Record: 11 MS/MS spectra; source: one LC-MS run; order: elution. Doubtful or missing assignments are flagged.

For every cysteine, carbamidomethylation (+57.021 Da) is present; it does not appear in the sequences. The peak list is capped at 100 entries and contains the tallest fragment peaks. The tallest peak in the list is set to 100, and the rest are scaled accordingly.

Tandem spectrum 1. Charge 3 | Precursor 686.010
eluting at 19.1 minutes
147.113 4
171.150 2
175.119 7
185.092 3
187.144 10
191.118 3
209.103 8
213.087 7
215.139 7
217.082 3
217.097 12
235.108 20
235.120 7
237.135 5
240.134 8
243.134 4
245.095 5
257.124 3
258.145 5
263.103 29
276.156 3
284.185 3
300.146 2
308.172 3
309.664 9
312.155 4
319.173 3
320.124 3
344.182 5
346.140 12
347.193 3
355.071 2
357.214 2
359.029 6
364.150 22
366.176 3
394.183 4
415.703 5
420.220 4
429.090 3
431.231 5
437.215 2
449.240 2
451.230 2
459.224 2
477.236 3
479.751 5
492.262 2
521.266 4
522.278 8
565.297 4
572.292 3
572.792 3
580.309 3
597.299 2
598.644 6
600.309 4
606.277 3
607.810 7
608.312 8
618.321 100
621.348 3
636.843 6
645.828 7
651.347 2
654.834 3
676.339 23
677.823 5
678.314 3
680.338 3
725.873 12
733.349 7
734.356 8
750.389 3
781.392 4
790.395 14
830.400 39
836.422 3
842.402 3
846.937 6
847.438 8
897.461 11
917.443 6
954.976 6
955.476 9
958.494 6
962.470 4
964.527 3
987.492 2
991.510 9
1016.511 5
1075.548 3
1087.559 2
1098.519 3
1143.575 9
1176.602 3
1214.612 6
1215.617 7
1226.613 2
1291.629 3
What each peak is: y1 +R 175.119 | y3 +GS 319.173 | y4 +T 420.220 | y5 +T 521.266 | y6 +P 618.321 | y6^2+ 309.664 | y7 +D 733.349 | y8 +P 830.400 | y8^2+ 415.703 | y9 +K 958.494 | y9^2+ 479.751 | y11 +GQ 1143.575 | y11^2+ 572.292 | y12 +A 1214.612 | y12^2+ 607.810 | y13^2+ +H 676.339 | y14^2+ +V 725.873 | y15^2+ +Q(deam) 790.395 | y16^2+ +L 846.937 | y17^2+ +T 897.461 | y17^3+ 598.644 | y18^2+ +D 954.976 | b2 +FD 263.103 | b3 +T 364.150 | b4 +L 477.236 | b5 +Q(deam) 606.277 | b7 +VH 842.402 | b10 +AGQ 1098.519 | b11 +K 1226.613 | y6-H2O 600.309 | y15-H2O^2+ 781.392 | b2-H2O 245.095 | b3-H2O 346.140 | b4-H2O 459.224 | a2 235.108 | a4 449.240 | p-NH3^3+ 680.338 | internal-PD-CO 185.092 | internal-TL-CO 187.144 | internal-HA 209.103 | internal-PD 213.087 | internal-TL 215.139 | internal-DT 217.082 | internal-VH 237.135 | internal-LQ(deam) 243.134 | internal-AGQ 257.124 | internal-VHA 308.172 | internal-TLQ(deam) 344.182 | internal-Q(deam)VH 366.176 | internal-HAGQ 394.183 | internal-Q(deam)VHA 437.215 | y11^2+ 13C 572.792 | y12^2+ 13C 608.312 | y16^2+ 13C 847.438 | y18^2+ 13C 955.476 | y12 13C 1215.617
Top hit: FDTLQ(deam)VHAGQKPDPTTGSR (prob. 0.99)
PTMs: deamidation on Q5
Monoisotopic mass: 2055.0021 Da
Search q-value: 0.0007

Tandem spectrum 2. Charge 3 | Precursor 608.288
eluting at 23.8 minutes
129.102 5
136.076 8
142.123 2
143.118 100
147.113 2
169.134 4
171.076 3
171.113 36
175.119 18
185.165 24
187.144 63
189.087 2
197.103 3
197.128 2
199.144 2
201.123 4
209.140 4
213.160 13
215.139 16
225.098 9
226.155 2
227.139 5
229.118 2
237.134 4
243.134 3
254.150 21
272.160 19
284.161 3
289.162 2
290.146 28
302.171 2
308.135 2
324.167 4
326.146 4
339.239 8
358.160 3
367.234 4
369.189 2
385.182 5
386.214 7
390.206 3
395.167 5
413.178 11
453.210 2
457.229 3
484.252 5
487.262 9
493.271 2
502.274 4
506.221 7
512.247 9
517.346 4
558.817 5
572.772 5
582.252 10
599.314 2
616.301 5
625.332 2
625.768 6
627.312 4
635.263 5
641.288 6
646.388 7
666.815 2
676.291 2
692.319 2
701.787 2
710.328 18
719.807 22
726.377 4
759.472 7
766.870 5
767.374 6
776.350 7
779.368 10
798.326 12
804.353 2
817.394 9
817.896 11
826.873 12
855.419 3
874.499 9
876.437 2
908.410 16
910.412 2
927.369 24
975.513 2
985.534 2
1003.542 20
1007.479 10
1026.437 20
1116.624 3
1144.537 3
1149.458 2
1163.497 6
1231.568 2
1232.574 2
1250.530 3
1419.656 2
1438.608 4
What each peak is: y1 +R 175.119 | y2 +N(deam) 290.146 | y4 +TD 506.221 | y5 +E 635.263 | y6 +Y 798.326 | y7 +E 927.369 | y8 +V 1026.437 | y9 +H 1163.497 | y9^2+ 582.252 | y10 +S 1250.530 | y10^2+ 625.768 | y11^2+ +T 676.291 | y12 +S 1438.608 | y12^2+ 719.807 | y13^2+ +I 776.350 | y14^2+ +T 826.873 | b2 +GI 171.113 | b3 +T 272.160 | b3-H2O 254.150 | b4-H2O 367.234 | b8-H2O^2+ 390.206 | a2 143.118 | internal-ST-H2O 171.076 | internal-IT-CO 187.144 | internal-ST 189.087 | internal-SH-CO 197.103 | internal-IT-H2O 197.128 | internal-IS 201.123 | internal-HV-CO 209.140 | internal-IT 215.139 | internal-SH 225.098 | internal-VE 229.118 | internal-HV 237.134 | internal-TIS-H2O 284.161 | internal-TIS 302.171 | internal-TSH-H2O 308.135 | internal-SHV 324.167 | internal-TSH 326.146 | internal-STSH 413.178 | internal-SHVE 453.210 | Y immonium 136.076
Top hit: GITISTSHVEYETDN(deam)R (prob. 0.99)
PTMs: deamidation on N15
Monoisotopic mass: 1821.8381 Da
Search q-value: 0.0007

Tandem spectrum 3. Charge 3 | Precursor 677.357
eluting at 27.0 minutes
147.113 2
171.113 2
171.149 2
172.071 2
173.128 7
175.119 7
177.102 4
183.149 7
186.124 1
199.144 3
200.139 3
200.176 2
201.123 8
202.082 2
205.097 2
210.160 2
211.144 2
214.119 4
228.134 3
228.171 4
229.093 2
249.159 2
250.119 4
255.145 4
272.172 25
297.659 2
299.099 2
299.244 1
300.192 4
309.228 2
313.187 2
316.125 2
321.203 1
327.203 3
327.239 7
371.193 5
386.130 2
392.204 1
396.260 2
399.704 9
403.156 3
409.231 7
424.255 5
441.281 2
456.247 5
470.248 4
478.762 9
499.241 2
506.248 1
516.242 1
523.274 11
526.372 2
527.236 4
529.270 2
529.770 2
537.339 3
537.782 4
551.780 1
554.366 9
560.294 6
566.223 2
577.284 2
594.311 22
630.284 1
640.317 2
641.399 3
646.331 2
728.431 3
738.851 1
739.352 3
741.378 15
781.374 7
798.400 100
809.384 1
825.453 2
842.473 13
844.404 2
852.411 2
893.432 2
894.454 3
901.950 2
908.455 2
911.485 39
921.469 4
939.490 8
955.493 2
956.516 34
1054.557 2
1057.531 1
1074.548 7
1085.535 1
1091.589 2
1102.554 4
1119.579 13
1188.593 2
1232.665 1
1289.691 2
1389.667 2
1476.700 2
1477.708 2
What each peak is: y1 +R 175.119 | y2 +P 272.172 | y3 +H 409.231 | y4 +N 523.274 | y5 +A 594.311 | y5^2+ 297.659 | y6 +F 741.378 | y6^2+ 371.193 | y7 +G 798.400 | y7^2+ 399.704 | y8 +L 911.485 | y8^2+ 456.247 | y9 +Y 1074.548 | y9^2+ 537.782 | y10 +N 1188.593 | y12 +SN 1389.667 | y13 +S 1476.700 | y13^2+ 738.851 | y15^2+ +NL 852.411 | y16^2+ +V 901.950 | b2 +KV 228.171 | b3 +V 327.239 | b4 +N 441.281 | b5 +L 554.366 | b6 +S 641.399 | b6^2+ 321.203 | b7 +S 728.431 | b8 +N 842.473 | b9 +N 956.516 | b9^2+ 478.762 | b10 +Y 1119.579 | b10^2+ 560.294 | b11 +L 1232.665 | b12 +G 1289.691 | y2-NH3 255.145 | y3-NH3 392.204 | y4-NH3 506.248 | y5-NH3 577.284 | y7-NH3 781.374 | y8-NH3 894.454 | y9-NH3 1057.531 | y16-NH3^2+ 893.432 | b2-H2O 210.160 | b2-NH3 211.144 | b3-H2O 309.228 | b4-NH3 424.255 | b5-NH3 537.339 | b8-NH3 825.453 | b9-NH3 939.490 | b9-NH3^2+ 470.248 | b10-NH3 1102.554 | b10-NH3^2+ 551.780 | a2 200.176 | a3 299.244 | a5 526.372 | a10 1091.589 | internal-LG 171.113 | internal-VV-CO 171.149 | internal-LS-CO 173.128 | internal-GF-CO 177.102 | internal-VN-CO 186.124 | internal-VV 199.144 | internal-NL-CO 200.139 | internal-LS 201.123 | internal-SN 202.082 | internal-GF 205.097 | internal-VN 214.119 | internal-NL 228.134 | internal-NN 229.093 | internal-VVN 313.187 | internal-SNN 316.125 | internal-VNL 327.203 | internal-SSNN 403.156 | y13 13C 1477.708
Top hit: KVVNLSSNNYLGFANHPR (prob. 0.75)

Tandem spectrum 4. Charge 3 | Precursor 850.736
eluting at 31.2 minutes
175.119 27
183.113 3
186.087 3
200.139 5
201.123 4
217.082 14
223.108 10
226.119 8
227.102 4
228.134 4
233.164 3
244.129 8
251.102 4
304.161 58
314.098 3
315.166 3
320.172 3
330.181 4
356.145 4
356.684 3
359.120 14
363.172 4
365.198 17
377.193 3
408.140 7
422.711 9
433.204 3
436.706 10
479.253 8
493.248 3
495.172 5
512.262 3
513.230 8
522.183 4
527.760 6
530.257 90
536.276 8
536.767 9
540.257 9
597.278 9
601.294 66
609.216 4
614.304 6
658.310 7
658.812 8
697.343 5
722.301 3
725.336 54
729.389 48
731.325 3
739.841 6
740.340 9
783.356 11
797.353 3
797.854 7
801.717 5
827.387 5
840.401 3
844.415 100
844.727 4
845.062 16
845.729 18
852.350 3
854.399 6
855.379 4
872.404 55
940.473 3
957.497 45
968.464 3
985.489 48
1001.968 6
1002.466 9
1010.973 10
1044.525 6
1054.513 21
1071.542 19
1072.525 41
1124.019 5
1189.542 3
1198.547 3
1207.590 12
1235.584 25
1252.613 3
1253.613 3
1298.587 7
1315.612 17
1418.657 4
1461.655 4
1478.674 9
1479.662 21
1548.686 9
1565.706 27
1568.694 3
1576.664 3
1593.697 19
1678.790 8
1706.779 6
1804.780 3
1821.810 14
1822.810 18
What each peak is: -
Top hit: none found

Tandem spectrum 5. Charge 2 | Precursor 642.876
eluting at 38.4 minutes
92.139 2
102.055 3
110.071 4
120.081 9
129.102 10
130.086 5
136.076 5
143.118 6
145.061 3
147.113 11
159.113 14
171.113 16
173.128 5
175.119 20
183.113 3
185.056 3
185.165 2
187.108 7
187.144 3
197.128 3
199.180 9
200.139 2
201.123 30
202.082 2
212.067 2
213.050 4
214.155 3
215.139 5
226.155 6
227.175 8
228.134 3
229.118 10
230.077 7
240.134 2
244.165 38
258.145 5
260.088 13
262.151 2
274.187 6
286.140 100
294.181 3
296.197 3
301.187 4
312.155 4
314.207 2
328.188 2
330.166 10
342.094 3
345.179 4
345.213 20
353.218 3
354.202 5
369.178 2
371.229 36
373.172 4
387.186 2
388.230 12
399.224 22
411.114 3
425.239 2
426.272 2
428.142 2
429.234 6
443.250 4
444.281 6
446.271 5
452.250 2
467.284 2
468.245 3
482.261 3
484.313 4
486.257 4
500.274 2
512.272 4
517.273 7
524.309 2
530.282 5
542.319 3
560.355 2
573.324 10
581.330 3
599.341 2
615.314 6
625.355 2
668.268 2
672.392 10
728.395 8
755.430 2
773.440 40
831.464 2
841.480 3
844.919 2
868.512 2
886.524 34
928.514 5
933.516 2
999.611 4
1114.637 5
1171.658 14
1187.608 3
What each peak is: -
Top hit: none found

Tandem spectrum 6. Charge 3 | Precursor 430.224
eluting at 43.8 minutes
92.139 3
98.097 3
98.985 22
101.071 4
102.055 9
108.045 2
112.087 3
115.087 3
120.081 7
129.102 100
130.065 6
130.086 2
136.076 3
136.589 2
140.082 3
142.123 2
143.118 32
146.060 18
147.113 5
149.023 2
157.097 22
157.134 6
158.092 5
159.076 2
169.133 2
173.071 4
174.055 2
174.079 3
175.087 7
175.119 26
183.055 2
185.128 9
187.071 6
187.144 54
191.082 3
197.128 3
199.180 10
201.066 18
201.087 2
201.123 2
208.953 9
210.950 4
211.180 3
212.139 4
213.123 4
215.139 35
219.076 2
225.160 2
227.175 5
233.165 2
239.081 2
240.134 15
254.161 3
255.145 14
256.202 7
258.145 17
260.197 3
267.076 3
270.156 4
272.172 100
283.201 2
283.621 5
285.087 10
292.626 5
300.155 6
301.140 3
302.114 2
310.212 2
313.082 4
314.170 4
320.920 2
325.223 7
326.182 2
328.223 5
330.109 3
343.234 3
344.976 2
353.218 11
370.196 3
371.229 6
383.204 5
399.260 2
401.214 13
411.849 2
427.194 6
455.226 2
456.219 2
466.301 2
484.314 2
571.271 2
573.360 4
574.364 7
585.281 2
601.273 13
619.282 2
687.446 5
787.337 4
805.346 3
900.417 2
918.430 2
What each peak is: y1 +R 175.119 | y2 +P 272.172 | y2^2+ 136.589 | y3 +E 401.214 | y4 +W(diox) 619.282 | y6 +AD 805.346 | y7 +I 918.430 | b2 +GV 157.097 | b3 +T 258.145 | b4 +L 371.229 | b5 +I 484.314 | y1-NH3 158.092 | y2-H2O 254.161 | y2-NH3 255.145 | y3-H2O 383.204 | y4-H2O 601.273 | y4-H2O^2+ 301.140 | y6-H2O 787.337 | y7-H2O 900.417 | b3-H2O 240.134 | b4-H2O 353.218 | b5-H2O 466.301 | a2 129.102 | a4 343.234 | internal-IA-CO 157.134 | internal-AD-CO 159.076 | internal-IA 185.128 | internal-AD 187.071 | internal-TL-CO 187.144 | internal-TL-H2O 197.128 | internal-LI-CO 199.180 | internal-VT 201.123 | internal-TL 215.139 | internal-LI 227.175 | internal-IAD 300.155 | internal-TLI-H2O 310.212 | internal-TLI 328.223 | internal-TLIA 399.260 | E immonium 102.055 | R-NH3 immonium 112.087
Top hit: GVTLIADW(diox)EPR (prob. 0.90)
PTMs: dioxidation on W8
Monoisotopic mass: 1287.6459 Da
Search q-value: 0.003

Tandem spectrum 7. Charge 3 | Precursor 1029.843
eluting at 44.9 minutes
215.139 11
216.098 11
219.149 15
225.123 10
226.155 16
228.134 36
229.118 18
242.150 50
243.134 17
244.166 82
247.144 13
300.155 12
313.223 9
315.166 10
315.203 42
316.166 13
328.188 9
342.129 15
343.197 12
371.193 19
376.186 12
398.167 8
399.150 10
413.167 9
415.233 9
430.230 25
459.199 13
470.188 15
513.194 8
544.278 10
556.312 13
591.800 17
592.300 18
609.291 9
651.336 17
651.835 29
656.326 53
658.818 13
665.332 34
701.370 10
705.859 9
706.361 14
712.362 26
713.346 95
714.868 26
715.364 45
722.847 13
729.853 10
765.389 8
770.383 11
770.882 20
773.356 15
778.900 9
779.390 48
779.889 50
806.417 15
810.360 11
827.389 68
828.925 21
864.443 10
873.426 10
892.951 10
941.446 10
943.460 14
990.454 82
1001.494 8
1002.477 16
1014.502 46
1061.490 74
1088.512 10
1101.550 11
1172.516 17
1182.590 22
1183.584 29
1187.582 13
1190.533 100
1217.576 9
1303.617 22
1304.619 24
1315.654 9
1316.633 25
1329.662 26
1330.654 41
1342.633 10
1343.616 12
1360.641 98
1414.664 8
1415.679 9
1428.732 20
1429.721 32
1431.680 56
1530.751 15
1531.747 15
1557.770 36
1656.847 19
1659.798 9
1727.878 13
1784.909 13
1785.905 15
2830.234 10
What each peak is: y2 +PK 244.166 | y3 +A 315.203 | y4 +D 430.230 | y6 +PQ(deam) 656.326 | y7 +G 713.346 | y8 +N 827.389 | y9 +Y 990.454 | y10 +A 1061.490 | y11 +E 1190.533 | y12 +I 1303.617 | y13 +G 1360.641 | y14 +A 1431.680 | y15 +V 1530.751 | y16 +Q(deam) 1659.798 | b2 +LQ 242.150 | b3 +T 343.197 | b5 +NV 556.312 | b8 +YSH 943.460 | b9 +A 1014.502 | b11 +PA 1182.590 | b11^2+ 591.800 | b12 +F 1329.662 | b12^2+ 665.332 | b13 +V 1428.732 | b13^2+ 714.868 | b14 +Q(deam) 1557.770 | b14^2+ 779.390 | b15 +V 1656.847 | b15^2+ 828.925 | b16 +A 1727.878 | b16^2+ 864.443 | b17 +G 1784.909 | b17^2+ 892.951 | y2-H2O 226.155 | y8-NH3 810.360 | y11-H2O 1172.516 | y13-H2O 1342.633 | y13-NH3 1343.616 | y14-NH3 1414.664 | b2-NH3 225.123 | b6-H2O 701.370 | b13-H2O^2+ 705.859 | b13-NH3^2+ 706.361 | b14-H2O^2+ 770.383 | b14-NH3^2+ 770.882 | internal-IE-CO 215.139 | internal-TN 216.098 | internal-FV-CO 219.149 | internal-VAG 228.134 | internal-VQ(deam) 229.118 | internal-IE 243.134 | internal-FV 247.144 | internal-Q(deam)VA 300.155 | internal-TNV 315.166 | internal-PAF 316.166 | internal-VQ(deam)V 328.188 | internal-PQ(deam)D 342.129 | internal-AGIE 371.193 | internal-FVQ(deam) 376.186 | internal-NGPQ(deam) 398.167 | internal-GPQ(deam)D 399.150 | internal-PQ(deam)DA 413.167 | internal-PAFV 415.233 | internal-YSHA 459.199 | internal-PAFVQ(deam) 544.278 | b11^2+ 13C 592.300 | b14^2+ 13C 779.889 | b11 13C 1183.584 | y12 13C 1304.619 | b12 13C 1330.654 | y15 13C 1531.747 | b17 13C 1785.905
Top hit: LQTNVYSHAPAFVQ(deam)VAGIEAYNGPQ(deam)DAPK (prob. 0.95)
PTMs: deamidation on Q14 and deamidation on Q25
Monoisotopic mass: 3086.4985 Da
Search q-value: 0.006

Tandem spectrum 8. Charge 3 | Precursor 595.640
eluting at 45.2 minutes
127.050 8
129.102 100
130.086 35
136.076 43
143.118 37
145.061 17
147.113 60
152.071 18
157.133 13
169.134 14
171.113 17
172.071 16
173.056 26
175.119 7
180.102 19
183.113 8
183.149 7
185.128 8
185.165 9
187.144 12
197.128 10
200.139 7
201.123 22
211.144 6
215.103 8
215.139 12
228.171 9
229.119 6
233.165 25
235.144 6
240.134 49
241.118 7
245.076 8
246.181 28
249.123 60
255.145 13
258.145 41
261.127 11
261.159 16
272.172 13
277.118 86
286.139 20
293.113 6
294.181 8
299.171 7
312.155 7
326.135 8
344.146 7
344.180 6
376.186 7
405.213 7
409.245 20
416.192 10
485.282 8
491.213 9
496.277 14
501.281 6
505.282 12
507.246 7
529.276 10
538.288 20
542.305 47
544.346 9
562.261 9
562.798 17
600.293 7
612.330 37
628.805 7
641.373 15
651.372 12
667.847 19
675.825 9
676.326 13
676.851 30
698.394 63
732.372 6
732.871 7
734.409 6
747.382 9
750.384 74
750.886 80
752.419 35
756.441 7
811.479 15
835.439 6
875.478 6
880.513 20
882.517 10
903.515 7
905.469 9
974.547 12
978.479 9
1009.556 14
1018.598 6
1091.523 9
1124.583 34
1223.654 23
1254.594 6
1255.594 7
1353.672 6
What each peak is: y1 +K 147.113 | y2 +V 246.181 | y3 +Y 409.245 | y4 +E 538.288 | y5 +I 651.372 | y6 +T 752.419 | y7 +K 880.513 | y8 +E 1009.556 | y8^2+ 505.282 | y9 +D 1124.583 | y9^2+ 562.798 | y10 +V 1223.654 | y10^2+ 612.330 | y11^2+ +E 676.851 | y12^2+ +F 750.384 | y14^2+ +GI 835.439 | b2 +N(deam)G 173.056 | b3 +I 286.139 | y1-H2O 129.102 | y1-NH3 130.086 | y2-H2O 228.171 | y6-H2O 734.409 | y8-H2O^2+ 496.277 | y11-H2O^2+ 667.847 | a2 145.061 | a3 258.145 | internal-EVD-H2O 326.135 | internal-EVD 344.146 | internal-TIE 344.180 | internal-FEV 376.186 | internal-FEVD 491.213 | internal-TIEY 507.246 | Y immonium 136.076 | y12^2+ 13C 750.886
Top hit: N(deam)GIFEVDEKTIEYVK (prob. 0.98)
PTMs: deamidation on N1
Monoisotopic mass: 1783.8880 Da
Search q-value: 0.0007

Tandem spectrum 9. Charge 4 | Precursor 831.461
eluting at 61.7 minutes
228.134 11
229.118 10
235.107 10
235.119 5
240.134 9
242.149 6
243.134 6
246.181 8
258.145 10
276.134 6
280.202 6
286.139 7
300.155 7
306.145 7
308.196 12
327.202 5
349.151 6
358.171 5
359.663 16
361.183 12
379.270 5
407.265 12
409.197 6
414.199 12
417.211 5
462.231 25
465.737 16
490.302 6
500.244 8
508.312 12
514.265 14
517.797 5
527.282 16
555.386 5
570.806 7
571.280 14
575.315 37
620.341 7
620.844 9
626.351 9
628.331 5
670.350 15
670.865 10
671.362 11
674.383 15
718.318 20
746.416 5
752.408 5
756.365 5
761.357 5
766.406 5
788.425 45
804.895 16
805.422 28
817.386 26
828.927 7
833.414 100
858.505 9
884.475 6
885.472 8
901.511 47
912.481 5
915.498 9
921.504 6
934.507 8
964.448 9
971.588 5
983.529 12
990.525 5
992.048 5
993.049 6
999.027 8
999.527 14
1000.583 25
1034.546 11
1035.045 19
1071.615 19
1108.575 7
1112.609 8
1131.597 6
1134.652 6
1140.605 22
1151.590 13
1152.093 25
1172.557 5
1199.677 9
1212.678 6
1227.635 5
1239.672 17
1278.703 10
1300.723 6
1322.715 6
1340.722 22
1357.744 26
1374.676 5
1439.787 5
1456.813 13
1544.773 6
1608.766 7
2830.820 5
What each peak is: -
Top hit: none found

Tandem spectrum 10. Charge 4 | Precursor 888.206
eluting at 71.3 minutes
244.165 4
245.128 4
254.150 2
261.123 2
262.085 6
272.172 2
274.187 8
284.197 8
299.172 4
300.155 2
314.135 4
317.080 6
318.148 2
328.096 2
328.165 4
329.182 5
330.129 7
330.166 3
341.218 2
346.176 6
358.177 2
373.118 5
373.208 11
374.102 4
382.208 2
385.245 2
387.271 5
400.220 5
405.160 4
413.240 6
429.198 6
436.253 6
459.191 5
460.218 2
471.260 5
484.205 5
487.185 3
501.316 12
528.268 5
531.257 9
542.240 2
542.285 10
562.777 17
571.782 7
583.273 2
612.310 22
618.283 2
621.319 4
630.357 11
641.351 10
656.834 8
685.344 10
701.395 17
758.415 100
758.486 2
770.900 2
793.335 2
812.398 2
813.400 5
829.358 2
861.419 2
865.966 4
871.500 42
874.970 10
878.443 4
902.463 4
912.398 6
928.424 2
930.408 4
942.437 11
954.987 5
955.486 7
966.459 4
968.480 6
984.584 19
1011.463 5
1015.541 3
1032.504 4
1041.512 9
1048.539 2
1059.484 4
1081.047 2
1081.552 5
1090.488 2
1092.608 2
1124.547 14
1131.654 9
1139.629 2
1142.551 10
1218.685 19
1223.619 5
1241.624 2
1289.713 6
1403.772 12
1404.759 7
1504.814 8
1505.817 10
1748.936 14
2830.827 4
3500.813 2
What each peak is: y2 +VR 274.187 | y3 +L 387.271 | y4 +N 501.316 | y5 +E 630.357 | y6 +A 701.395 | y7 +G 758.415 | y8 +I 871.500 | y8^2+ 436.253 | y9 +L 984.584 | y10 +F 1131.654 | y11 +S 1218.685 | y12 +A 1289.713 | y13 +N 1403.772 | y14 +T 1504.814 | y16 +PF 1748.936 | y16^2+ 874.970 | y17^2+ +C 954.987 | b3 +IVA 284.197 | b4 +E 413.240 | b5 +E 542.285 | b6 +V 641.351 | b8 +GD 813.400 | b9 +E 942.437 | b10 +V 1041.512 | b11 +T 1142.551 | b12 +V 1241.624 | y16-H2O^2+ 865.966 | y20-H2O^2+ 1081.552 | b11-H2O 1124.547 | b12-H2O 1223.619 | a4 385.245 | internal-PF 245.128 | internal-TC 262.085 | internal-VAGA 299.172 | internal-VAE 300.155 | internal-PFT-H2O 328.165 | internal-TVAG 329.182 | internal-AEE 330.129 | internal-EVT 330.166 | internal-PFT 346.176 | internal-CPF 405.160 | internal-VAEE 429.198 | internal-PFTN 460.218 | internal-PFTNA 531.257 | y17^2+ 13C 955.486 | y14 13C 1505.817
Top hit: IVAEEVGDEVTVAGAVTCPFTNASFLIGAENLVR with an M+1 precursor (prob. 0.99)
PTMs: only the fixed ones
Monoisotopic mass: 3547.7868 Da
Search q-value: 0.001

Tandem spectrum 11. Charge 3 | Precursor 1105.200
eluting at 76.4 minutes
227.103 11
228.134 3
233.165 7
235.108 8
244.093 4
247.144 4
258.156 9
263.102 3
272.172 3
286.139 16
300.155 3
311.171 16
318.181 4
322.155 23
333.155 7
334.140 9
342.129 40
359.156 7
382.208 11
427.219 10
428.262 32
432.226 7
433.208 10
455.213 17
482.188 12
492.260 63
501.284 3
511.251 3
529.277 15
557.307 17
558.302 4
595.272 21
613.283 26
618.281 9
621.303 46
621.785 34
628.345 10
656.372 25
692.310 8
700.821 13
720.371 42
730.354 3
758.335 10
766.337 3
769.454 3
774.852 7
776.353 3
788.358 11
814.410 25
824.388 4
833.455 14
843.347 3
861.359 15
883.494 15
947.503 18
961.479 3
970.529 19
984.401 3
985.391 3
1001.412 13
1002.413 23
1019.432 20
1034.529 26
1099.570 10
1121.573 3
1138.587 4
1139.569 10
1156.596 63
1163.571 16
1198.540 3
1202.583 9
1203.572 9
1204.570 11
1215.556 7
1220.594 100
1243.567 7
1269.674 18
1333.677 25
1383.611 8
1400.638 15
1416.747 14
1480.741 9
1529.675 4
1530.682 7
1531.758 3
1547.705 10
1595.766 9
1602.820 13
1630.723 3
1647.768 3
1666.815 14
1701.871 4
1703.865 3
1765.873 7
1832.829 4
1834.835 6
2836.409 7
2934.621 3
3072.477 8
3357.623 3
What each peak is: y2 +M(ox)R 322.155 | y4 +GI 492.260 | y5 +E 621.303 | y6 +V 720.371 | y7 +I 833.455 | y8 +N 947.503 | y9 +S 1034.529 | y10 +E 1163.571 | y11 +G 1220.594 | y12 +I 1333.677 | y13 +F 1480.741 | y14 +D 1595.766 | y15 +A 1666.815 | y16 +V 1765.873 | b6 613.283 | b7 +Y 776.353 | b9 +NE 1019.432 | b11 +PV 1215.556 | b13 +NA 1400.638 | b14 +F 1547.705 | b17 +VAD 1832.829 | y2-CH4SO 258.156 | y4-CH4SO 428.262 | y5-CH4SO 557.307 | y6-CH4SO 656.372 | y7-CH4SO 769.454 | y8-CH4SO 883.494 | y9-CH4SO 970.529 | y10-CH4SO 1099.570 | y11-CH4SO 1156.596 | y11-H2O 1202.583 | y11-NH3 1203.572 | y12-CH4SO 1269.674 | y13-CH4SO 1416.747 | y15-CH4SO 1602.820 | y16-CH4SO 1701.871 | b5-H2O 482.188 | b6-H2O 595.272 | b7-H2O 758.335 | b9-H2O 1001.412 | b9-NH3 1002.413 | b13-NH3 1383.611 | b14-NH3 1530.682 | a3 228.134 | internal-PE 227.103 | internal-DF-CO 235.108 | internal-NE 244.093 | internal-FV 247.144 | internal-DF 263.102 | internal-VAD 286.139 | internal-IGE 300.155 | internal-PVN 311.171 | internal-AFV 318.181 | internal-NAF 333.155 | internal-ADF 334.140 | internal-PED 342.129 | internal-PVNA 382.208 | internal-VNAF 432.226 | internal-FVAD 433.208 | internal-PEDI 455.213 | internal-PVNAF 529.277 | internal-PEDIY 618.281 | internal-PVNAFV 628.345 | y11-NH3 13C 1204.570
Top hit: GTPEDIYNEPVNAFVADFIGESNIVEGIM(ox)R with an M+1 precursor (prob. 0.99)
PTMs: oxidation on M29
Monoisotopic mass: 3311.5656 Da
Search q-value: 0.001

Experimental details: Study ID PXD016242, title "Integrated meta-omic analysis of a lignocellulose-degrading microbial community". Sample conditions: organism: SEM1b microbial consortium (Ruminiclostridium thermocellum, Coprothermobacter proteolyticus, Methanothermobacter thermautotrophicus and others); material: cells from culture; medium: spruce cellulose medium; time: 23 h. Peptides were produced with trypsin as the protease. Recorded with HCD fragmentation (instrument: Q Exactive).